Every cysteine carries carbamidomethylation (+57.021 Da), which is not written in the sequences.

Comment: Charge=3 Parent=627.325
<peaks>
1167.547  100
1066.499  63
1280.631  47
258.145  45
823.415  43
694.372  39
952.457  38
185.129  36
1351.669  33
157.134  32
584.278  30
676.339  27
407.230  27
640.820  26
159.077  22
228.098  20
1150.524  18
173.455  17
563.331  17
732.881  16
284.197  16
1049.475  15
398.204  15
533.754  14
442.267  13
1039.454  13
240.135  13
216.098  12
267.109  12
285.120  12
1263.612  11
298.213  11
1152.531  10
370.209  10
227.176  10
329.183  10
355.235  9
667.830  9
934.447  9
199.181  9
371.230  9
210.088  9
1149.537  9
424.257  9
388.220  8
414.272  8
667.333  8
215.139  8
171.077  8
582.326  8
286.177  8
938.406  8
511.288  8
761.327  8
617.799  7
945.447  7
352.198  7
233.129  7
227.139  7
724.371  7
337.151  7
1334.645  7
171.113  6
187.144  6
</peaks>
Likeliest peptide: GTSGLLALTNEEMRPYK
Reliability: almost certain, 99%
Molecular formula: C81H134N22O27S; Bonds covered: 11 of 16; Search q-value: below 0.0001; Protein match: Ion-translocating oxidoreductase complex subunit C (rnfC, D5RF80); Location: 350-366; Species: Fusobacterium nucleatum; Stretches of unproven order: G1-T2, S3-L5, P15-K17
Annotation: int(LA-CO) 157.134, b2 159.077, int(GL) 171.113, int(LA) 185.129, int(LT-CO) 187.144, int(LL-CO) 199.181, int(LT) 215.139, int(TN) 216.098, int(LL) 227.176, b3-H2O 228.098, int(SGL-H2O) 240.135, int(SGL) 258.145, int(GLL) 284.197, b4-H2O 285.120, int(ALT) 286.177, int(LLA) 298.213, int(LTN) 329.183, int(GLLA) 355.235, int(SGLL) 371.230, b5-H2O 398.204, y3 407.230, b6-H2O 511.288, y8++ 533.754, y4 563.331, b7-H2O 582.326, y9++ 584.278, y10++ 640.820, y11-H2O++ 667.333, y11-NH3++ 667.830, y11++ 676.339, y5 694.372, y12-NH3++ 724.371, y12++ 732.881, y6 823.415, y7-H2O 934.447, y7 952.457, y8-NH3 1049.475, y8 1066.499, y9-H2O 1149.537, y9-NH3 1150.524, y9 1167.547, y10-NH3 1263.612, y10 1280.631, y11-NH3 1334.645, y11 1351.669

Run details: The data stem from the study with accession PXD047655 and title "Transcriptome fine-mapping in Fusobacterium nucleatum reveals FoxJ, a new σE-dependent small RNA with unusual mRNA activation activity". Organism: Fusobacterium nucleatum subsp. nucleatum ATCC 23726. Recorded for this sample: strain: ATCC 23726; material: cells; genome: NZ_CP028109.1. Peptides were generated by digestion with trypsin. The measurements used Orbitrap Fusion as the mass spectrometer and HCD for fragmentation.